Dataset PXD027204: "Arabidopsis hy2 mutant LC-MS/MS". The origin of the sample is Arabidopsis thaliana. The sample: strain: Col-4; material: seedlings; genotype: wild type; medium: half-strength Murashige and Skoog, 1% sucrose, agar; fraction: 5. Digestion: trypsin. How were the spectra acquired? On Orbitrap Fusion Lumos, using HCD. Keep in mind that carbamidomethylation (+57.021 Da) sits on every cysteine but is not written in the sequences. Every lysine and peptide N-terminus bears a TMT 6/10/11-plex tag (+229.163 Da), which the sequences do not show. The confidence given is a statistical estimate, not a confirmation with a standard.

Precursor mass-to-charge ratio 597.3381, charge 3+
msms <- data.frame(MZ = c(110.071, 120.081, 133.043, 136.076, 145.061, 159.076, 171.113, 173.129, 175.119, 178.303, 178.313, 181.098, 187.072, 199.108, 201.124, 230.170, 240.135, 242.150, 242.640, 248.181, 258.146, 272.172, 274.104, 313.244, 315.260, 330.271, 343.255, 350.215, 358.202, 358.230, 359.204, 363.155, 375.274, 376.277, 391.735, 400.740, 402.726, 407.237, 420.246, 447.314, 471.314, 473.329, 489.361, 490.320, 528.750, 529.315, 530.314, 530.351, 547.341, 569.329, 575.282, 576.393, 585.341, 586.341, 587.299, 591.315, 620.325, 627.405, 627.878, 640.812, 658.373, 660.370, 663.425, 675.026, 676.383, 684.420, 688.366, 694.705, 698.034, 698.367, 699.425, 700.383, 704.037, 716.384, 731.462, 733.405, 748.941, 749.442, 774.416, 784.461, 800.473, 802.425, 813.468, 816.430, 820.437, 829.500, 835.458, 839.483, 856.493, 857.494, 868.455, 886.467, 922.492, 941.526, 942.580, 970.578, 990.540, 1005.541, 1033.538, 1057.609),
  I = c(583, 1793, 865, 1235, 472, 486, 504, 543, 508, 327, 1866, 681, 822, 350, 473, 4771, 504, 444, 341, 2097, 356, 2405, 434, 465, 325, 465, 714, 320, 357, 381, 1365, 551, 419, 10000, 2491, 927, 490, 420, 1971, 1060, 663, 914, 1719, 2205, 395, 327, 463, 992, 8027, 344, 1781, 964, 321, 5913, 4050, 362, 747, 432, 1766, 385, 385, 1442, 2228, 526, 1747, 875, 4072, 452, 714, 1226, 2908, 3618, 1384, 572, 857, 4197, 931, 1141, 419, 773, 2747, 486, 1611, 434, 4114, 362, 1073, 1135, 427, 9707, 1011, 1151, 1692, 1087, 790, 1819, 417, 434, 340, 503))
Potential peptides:
- IQDLTGLSGEGNK (confidence 90%)
Formula: C71[13C]8H134N18[15N]2O26 | Precursor mass error: -3.5 ppm | Bonds covered: 12 of 12 | Observed mass: 1788.992 Da
Fragment assignments:
376.277: y1
490.320: y2
547.341: y3
676.383: y4
733.405: y5
820.437: y6
990.540: y8
343.255: b1
471.314: b2
586.341: b3
699.425: b4
800.473: b5
857.494: b6
970.578: b7
1057.609: b8
530.314: y3-17
658.373: y4-18
716.384: y5-17
358.202: y5-18^2
802.425: y6-18
839.483: b6-18
315.260: a1
829.500: a6
942.580: a7
145.061: int SG
159.076: int TG
171.113: int GL
173.129: int LS-28
187.072: int GE
201.124: int LS
240.135: int GLS-18
258.146: int GLS
274.104: int SGE
230.170: tag ion